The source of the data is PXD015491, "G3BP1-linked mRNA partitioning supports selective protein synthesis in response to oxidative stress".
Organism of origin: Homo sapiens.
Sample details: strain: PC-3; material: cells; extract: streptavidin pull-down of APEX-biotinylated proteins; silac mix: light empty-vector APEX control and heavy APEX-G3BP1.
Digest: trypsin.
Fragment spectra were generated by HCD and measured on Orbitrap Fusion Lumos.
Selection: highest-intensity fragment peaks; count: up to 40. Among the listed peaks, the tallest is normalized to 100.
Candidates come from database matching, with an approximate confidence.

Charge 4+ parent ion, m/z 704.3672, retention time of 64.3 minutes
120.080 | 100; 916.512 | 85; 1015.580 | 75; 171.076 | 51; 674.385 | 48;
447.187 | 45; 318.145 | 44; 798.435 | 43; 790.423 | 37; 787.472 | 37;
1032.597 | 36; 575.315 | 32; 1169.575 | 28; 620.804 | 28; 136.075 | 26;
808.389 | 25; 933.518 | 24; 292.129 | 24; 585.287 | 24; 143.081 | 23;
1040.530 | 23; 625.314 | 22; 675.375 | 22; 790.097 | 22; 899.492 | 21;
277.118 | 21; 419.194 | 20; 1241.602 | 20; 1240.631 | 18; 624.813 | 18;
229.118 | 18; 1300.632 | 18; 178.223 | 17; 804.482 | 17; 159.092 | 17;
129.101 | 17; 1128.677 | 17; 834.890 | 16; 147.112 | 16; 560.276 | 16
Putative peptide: (+26.02)-SGFEPASLKEEVGEEAIVELVENGKK
ID confidence: 0.40
Annotated peaks: 120.08 imm(F), 129.10 y1-H2O, 143.08 a2, 147.11 y1, 171.08 b2, 229.12 internal EV, 277.12 internal FE, 318.15 b3, 419.19 a4, 447.19 b4, 575.32 y5, 674.39 y6, 787.47 y7, 790.10 y22+++, 798.44 y15-H2O++, 808.39 b15++, 834.89 b16-H2O++, 899.49 y8-NH3, 916.51 y8, 1015.58 y9, 1128.68 y10, 1240.63 y23-NH3++, 1300.63 b12